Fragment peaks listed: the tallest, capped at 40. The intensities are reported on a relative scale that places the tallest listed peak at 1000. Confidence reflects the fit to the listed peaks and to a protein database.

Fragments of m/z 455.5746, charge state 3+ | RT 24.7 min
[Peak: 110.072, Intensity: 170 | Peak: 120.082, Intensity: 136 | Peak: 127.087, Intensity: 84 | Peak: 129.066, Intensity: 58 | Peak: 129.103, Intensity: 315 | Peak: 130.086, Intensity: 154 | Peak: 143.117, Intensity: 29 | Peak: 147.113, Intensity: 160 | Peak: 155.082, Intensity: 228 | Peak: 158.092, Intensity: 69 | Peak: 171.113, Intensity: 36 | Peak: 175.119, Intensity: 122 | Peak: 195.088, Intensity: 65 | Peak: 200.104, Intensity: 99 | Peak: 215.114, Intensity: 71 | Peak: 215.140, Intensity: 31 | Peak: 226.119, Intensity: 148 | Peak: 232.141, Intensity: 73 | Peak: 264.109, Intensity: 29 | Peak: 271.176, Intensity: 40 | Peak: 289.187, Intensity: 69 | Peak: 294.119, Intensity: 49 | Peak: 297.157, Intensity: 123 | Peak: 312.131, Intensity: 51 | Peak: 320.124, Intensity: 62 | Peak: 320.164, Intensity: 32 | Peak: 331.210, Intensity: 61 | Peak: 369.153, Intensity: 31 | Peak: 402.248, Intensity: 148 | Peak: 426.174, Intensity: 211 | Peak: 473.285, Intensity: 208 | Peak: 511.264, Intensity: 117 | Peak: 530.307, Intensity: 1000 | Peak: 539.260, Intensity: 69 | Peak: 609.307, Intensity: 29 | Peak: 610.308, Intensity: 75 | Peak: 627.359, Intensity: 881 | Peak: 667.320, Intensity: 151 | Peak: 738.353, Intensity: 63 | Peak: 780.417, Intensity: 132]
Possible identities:
- SSHGGIAGAPGAAVGR [secure, 99%]
Modifications: none | Calculated monoisotopic mass: 1363.6957 Da | Precursor error: +4.6 ppm | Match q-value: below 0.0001 | Observed mass: 1363.702 Da
Ions assigned: 110.072 is imm(H) | 127.087 is internal-PG-CO | 129.066 is internal-AG | 143.117 is internal-GI-CO | 155.082 is internal-PG | 158.092 is y1-NH3+ | 171.113 is internal-GI | 175.119 is y1+ | 195.088 is internal-HG | 200.104 is internal-AGA | 215.114 is y2-NH3+ | 226.119 is internal-GAP | 232.141 is y2+ | 294.119 is b3-H2O+ | 297.157 is internal-AGAP | 312.131 is b3+ | 331.210 is y3+ | 369.153 is b4+ | 402.248 is y4+ | 426.174 is b5+ | 473.285 is y5+ | 511.264 is a6+ | 530.307 is y6+ | 539.260 is b6+ | 627.359 is y7+ | 667.320 is b8+ | 738.353 is b9+

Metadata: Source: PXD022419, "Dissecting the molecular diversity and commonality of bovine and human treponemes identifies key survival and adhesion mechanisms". Recorded for this sample: material: cell pellet. Protease for the digest: trypsin. For these measurements the instrument was Q Exactive.